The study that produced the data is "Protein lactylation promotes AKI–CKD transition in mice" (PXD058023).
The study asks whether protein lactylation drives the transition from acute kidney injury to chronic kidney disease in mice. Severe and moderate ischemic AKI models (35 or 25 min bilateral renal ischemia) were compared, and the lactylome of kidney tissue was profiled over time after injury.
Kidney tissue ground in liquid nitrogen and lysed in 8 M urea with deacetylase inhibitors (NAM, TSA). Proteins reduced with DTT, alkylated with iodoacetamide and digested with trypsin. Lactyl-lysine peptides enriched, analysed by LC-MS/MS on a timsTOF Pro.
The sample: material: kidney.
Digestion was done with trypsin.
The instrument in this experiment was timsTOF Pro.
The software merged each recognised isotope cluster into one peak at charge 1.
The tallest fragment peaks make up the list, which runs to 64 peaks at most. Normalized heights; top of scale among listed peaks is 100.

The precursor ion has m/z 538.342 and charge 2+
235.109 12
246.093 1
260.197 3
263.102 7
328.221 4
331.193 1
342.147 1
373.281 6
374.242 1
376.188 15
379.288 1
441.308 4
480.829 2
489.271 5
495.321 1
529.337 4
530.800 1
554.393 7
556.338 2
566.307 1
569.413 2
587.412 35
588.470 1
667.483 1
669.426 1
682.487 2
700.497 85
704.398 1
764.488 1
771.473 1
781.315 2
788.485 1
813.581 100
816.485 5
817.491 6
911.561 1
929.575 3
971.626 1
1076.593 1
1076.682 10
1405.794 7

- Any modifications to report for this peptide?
  Yes, as follows: hydroxyisobutyrylation on K5.

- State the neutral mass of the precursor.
  Subtract 1.00728 from the m/z and multiply the result by 2: 1074.669 Da.

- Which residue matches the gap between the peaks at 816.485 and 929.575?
  Peak-to-peak difference 113.090; matches leucine or isoleucine (L/I), residue mass 113.084.

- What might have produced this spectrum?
  DFLLK(hib)LLK
Match probability: 0.90

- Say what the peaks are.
  y2 260.197
y3 373.281
y4 587.412
y5 700.497
y6 813.581
y7²⁺ 480.829
b2 263.102
b3 376.188
b4 489.271
b6 816.485
b7 929.575
b7-H2O 911.561
a2 235.109
p-H2O²⁺ 529.337
int LK(hib) 328.221
int FLL 374.242
int LLK(hib) 441.308
int LLK(hib)L 554.393

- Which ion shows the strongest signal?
  Assignment for m/z 813.581: y6, i.e. the last 6 residues (LLKLLK), charge 1+.

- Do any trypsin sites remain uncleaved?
  No.